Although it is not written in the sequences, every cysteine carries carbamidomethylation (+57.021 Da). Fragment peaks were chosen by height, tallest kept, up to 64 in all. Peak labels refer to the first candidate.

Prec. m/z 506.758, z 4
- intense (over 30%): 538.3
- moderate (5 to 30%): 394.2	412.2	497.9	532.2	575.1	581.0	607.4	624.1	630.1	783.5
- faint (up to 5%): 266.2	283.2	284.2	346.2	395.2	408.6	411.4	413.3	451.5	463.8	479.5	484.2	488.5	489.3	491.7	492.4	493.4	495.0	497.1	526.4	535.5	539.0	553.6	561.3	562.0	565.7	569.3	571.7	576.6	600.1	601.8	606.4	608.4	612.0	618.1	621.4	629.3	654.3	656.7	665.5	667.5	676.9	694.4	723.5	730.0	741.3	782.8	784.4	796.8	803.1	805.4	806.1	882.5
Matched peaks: y2 +EK(+8) at 284.2; y4 +LE at 526.4; y5 +Q at 654.3; y6 +E at 783.5; y9 2+ +DSK(+8) at 561.3; y11 2+ +PD at 667.5; y15 3+ at 630.1; b3 +K(+8)CD at 412.2; b14 3+ at 581.0; y2-H2O at 266.2; b3-H2O at 394.2; b13 3+ or y13 3+ at 538.3; b3-H2O M+1 at 395.2; y6 M+1 at 784.4
Likeliest peptide: K(+8)CDIR(+10)PDDSK(+8)EQLEEK(+8) - near certain, 99%
Elemental formula: C57[13C]24H136N14[15N]10O32S; Explained intensity: 59%; Backbone bonds with an ion: 8 of 15; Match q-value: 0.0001; Measured neutral mass: 2023.003 Da; Order not shown by the fragments: C2-D3, I4-R5, P6-D7, D8-K10, L13-E14, E15-K16

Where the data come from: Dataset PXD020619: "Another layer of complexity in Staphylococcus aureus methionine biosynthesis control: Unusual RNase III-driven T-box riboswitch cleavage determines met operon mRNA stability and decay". Species of origin: Staphylococcus aureus subsp. aureus str. Newman. Digestion enzyme: trypsin. Precursors were fragmented using CID. Fragment masses are of low resolution, good to about 0.5 m/z.